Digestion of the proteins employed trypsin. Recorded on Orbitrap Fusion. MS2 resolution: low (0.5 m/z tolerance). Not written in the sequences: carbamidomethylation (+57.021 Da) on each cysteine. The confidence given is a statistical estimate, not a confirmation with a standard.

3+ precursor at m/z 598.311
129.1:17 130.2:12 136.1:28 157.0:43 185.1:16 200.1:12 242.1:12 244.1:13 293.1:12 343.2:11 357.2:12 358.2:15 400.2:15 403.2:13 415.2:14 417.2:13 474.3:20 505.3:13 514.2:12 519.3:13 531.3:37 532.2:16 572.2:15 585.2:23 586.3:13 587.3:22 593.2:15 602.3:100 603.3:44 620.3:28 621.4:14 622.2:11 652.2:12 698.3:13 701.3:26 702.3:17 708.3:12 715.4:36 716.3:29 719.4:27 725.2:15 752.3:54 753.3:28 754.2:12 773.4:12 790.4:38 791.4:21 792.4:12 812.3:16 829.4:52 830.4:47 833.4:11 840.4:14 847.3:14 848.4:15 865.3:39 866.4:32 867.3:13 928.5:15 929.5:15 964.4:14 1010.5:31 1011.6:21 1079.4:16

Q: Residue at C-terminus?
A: K (lysine).

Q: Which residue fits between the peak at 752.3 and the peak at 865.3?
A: The gap comes to 113.0. The residue that fits is leucine or isoleucine (L/I), residue mass 113.1.

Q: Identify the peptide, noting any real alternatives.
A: KDEYSELVNIANNRK
Posterior probability: 99%

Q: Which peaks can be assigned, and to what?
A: 136.1 [Imm-Y] | 244.1 [b2] | 358.2 [y6++] | 400.2 [y3-NH3] | 415.2 [y7++] | 417.2 [y3] | 514.2 [y4-NH3] | 531.3 [y4] | 532.2 [y4 M+1] | 587.3 [b10-H2O++] | 602.3 [y5] | 603.3 [y5 M+1] | 698.3 [y6-NH3] | 715.4 [y6] | 752.3 [b6] | 753.3 [b6 M+1] | 829.4 [y7] | 865.3 [b7] | 928.5 [y8] | 964.4 [b8]

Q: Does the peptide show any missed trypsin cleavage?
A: Yes; the enzyme missed 2, after K1 and R14.

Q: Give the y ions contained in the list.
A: y3, y4, y5, y6, y7 and y8.